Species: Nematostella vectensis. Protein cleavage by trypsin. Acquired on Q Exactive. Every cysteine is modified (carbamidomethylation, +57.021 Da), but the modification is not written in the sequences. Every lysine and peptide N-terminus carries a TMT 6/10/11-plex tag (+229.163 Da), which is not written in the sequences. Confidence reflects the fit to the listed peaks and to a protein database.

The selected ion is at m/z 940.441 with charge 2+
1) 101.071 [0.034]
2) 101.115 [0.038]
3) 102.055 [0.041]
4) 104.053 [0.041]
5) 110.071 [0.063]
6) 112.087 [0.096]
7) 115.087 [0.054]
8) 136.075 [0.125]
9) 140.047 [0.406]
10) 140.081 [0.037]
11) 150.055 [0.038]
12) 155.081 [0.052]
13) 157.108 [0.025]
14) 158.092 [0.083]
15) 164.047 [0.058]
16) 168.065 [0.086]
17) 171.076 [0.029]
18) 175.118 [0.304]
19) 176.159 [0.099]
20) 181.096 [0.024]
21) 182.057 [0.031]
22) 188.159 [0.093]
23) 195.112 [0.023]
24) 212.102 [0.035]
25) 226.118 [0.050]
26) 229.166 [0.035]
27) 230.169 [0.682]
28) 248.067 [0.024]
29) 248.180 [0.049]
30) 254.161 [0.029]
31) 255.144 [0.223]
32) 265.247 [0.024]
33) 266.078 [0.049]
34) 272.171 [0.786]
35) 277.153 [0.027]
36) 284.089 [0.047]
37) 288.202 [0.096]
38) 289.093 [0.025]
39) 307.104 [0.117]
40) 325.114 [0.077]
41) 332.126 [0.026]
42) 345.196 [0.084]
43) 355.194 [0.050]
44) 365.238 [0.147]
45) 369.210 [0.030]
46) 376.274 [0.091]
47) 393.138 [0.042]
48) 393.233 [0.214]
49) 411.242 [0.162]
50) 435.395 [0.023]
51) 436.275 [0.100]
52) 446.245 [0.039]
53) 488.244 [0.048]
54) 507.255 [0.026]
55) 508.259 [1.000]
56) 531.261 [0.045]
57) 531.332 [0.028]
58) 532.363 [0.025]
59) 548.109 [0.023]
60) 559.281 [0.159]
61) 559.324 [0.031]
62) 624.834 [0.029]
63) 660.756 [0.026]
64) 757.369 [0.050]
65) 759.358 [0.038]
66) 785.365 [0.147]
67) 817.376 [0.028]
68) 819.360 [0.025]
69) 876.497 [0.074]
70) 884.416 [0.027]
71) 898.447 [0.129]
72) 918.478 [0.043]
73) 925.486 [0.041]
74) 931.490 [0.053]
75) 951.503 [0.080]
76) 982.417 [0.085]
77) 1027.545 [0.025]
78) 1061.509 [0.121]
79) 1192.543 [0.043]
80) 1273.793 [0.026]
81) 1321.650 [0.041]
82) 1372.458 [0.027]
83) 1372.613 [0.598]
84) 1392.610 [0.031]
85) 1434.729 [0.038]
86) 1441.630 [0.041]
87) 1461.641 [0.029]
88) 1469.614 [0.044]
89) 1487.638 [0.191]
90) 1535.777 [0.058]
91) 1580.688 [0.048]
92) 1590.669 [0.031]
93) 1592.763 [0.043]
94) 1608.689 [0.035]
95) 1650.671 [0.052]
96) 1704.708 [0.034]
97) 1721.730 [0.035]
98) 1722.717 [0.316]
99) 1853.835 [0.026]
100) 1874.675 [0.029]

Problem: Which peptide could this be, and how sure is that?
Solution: YN(+0.98)GGYIYMEASEPR (prob. 0.99)

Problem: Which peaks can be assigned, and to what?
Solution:
  508.259 b2
  272.171 y2
  230.169 whole tag
  1372.613 y12
  175.118 y1
  255.144 y2-NH3
  393.233 b1
  1487.638 y13
  559.281 y5
  785.365 b5
  365.238 a1
  898.447 b6
  136.075 immonium Y
  1061.509 b7
  112.087 immonium R-NH3
  982.417 y8
  158.092 y1-NH3
  757.369 a5
  488.244 y4
  1192.543 b8
  393.138 int(N(+0.98)GGY)
  104.053 immonium M
  102.055 immonium E
  1608.689 b12
  1461.641 b11-H2O
  254.161 y2-H2O
  277.153 int(YI)
  332.126 int(MEA)
  819.360 y7
  157.108 y1-H2O

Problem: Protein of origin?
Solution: MAM domain-containing protein (NEMVEDRAFT_v1g199073, A7RM00), residues 434 to 447.